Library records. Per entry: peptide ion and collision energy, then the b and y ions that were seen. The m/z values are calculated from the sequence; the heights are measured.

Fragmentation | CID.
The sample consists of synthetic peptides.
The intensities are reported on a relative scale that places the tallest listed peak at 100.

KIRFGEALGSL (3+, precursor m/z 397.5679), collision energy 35
132.102 5 y1
219.134 2 y2
242.186 1 b2
273.182 1 b4(2+)
276.155 1 y3
301.692 1 b5(2+)
366.214 1 b6(2+)
389.239 1 y4
398.287 1 b3
401.732 1 b7(2+)
458.274 10 b8(2+)
460.277 1 y5
486.785 8 b9(2+)
530.301 100 b10(2+)
545.356 1 b4
589.319 1 y6
602.377 1 b5
646.341 1 y7
731.420 1 b6
793.409 1 y8
802.457 1 b7
915.541 1 b8

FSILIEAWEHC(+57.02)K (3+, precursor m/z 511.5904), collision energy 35
147.113 1 y1
222.605 1 y3(2+)
235.108 9 b2
287.126 1 y4(2+)
307.143 2 y2
348.192 2 b3
380.166 1 y5(2+)
415.684 3 y6(2+)
444.202 1 y3
461.276 2 b4
480.206 6 y7(2+)
536.748 21 y8(2+)
573.245 2 y4
574.360 1 b5
593.290 26 y9(2+)
613.814 1 b10(2+)
649.832 100 y10(2+)
693.829 44 b11(2+)
703.403 1 b6
759.324 1 y5
774.440 1 b7
830.361 1 y6
959.404 1 y7
960.519 1 b8
1072.488 1 y8
1089.562 1 b9
1226.620 1 b10

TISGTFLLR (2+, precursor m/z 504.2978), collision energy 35
175.119 1 y1
215.139 26 b2
288.203 3 y2
302.171 3 b3
325.205 1 y5(2+)
359.193 1 b4
397.232 1 y7(2+)
401.287 2 y3
453.774 1 y8(2+)
460.240 2 b5
548.355 5 y4
607.309 1 b6
649.403 2 y5
706.425 7 y6
720.393 1 b7
793.457 100 y7
833.477 1 b8
906.541 1 y8

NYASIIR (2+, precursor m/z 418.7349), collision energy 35
175.119 4 y1
278.114 45 b2
280.182 1 y5(2+)
288.203 6 y2
349.151 14 b3
361.713 4 y6(2+)
401.287 12 y3
436.183 3 b4
488.319 26 y4
549.267 1 b5
559.356 100 y5
662.351 1 b6
722.420 2 y6

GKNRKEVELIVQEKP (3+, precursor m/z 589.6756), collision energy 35
186.124 1 b2
187.108 1 y3(2+)
244.166 2 y2
251.137 12 y4(2+)
292.685 1 b5(2+)
300.167 1 b3
357.206 3 b6(2+)
357.213 3 y6(2+)
373.208 1 y3
406.741 4 b7(2+)
413.755 1 y7(2+)
456.268 2 b4
471.262 9 b8(2+)
478.277 1 y8(2+)
501.267 3 y4
527.804 23 b9(2+)
527.811 23 y9(2+)
584.346 4 b10(2+)
584.363 4 b5
600.335 6 y5
633.880 12 b11(2+)
656.380 1 y11(2+)
697.909 30 b12(2+)
713.405 8 b6
713.419 8 y6
734.430 1 y12(2+)
762.431 100 b13(2+)
791.452 4 y13(2+)
812.474 3 b7
826.478 96 b14(2+)
826.503 96 y7
855.499 7 y14(2+)
941.516 2 b8
955.546 2 y8
1054.600 2 b9
1054.614 2 y9
1167.684 2 b10
1183.657 1 y10
1266.753 2 b11
1311.752 1 y11
1394.811 1 b12
1523.854 1 b13

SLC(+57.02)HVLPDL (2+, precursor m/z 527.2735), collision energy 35
201.123 1 b2
247.129 2 y2
299.144 1 b5(2+)
344.182 86 y3
347.200 1 y6(2+)
355.686 1 b6(2+)
361.154 1 b3
404.213 4 b7(2+)
427.215 1 y7(2+)
457.266 3 y4
461.726 10 b8(2+)
498.213 1 b4
556.334 1 y5
597.281 5 b5
693.393 1 y6
710.365 100 b6
807.418 1 b7
853.424 3 y7
922.445 5 b8
966.508 1 y8

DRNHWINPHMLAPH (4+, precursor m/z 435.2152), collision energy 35
127.068 1 y2(2+)
156.077 47 y1
175.084 3 b4(3+)
219.129 4 y4(2+)
237.110 3 b5(3+)
253.130 75 y2
262.122 23 b4(2+)
268.139 3 y7(3+)
272.135 15 b2
284.649 23 y5(2+)
306.153 5 y8(3+)
324.167 21 y3
345.170 4 b8(3+)
353.179 36 y6(2+)
355.162 62 b5(2+)
386.178 15 b3
401.705 51 y7(2+)
411.704 24 b6(2+)
437.251 4 y4
451.561 14 y11(3+)
458.727 25 y8(2+)
468.725 56 b7(2+)
472.231 21 b11(3+)
489.575 42 y12(3+)
495.910 45 b12(3+)
515.269 100 y9(2+)
517.252 49 b8(2+)
523.237 89 b4
528.261 20 b13(3+)
541.609 7 y13(3+)
568.291 60 y5
585.781 46 b9(2+)
608.308 49 y10(2+)
651.301 9 b10(2+)
705.350 4 y6
707.844 5 b11(2+)
709.316 3 b5
733.859 1 y12(2+)
743.362 35 b12(2+)
802.403 14 y7
822.401 3 b6
916.446 3 y8
936.443 6 b7
1029.530 1 y9
1033.496 1 b8

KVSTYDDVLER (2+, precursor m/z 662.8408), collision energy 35
228.171 4 b2
290.160 1 b5(2+)
304.162 2 y2
315.203 2 b3
316.174 1 y5(2+)
405.187 1 b7(2+)
416.250 2 b4
417.246 4 y3
455.219 1 y7(2+)
505.743 1 y8(2+)
516.314 29 y4
549.259 1 y9(2+)
579.314 3 b5
598.793 2 y10(2+)
631.341 26 y5
694.341 13 b6
746.368 19 y6
809.368 18 b7
908.436 3 b8
909.431 22 y7
1010.479 17 y8
1021.520 3 b9
1097.511 100 y9
1150.563 6 b10
1196.579 38 y10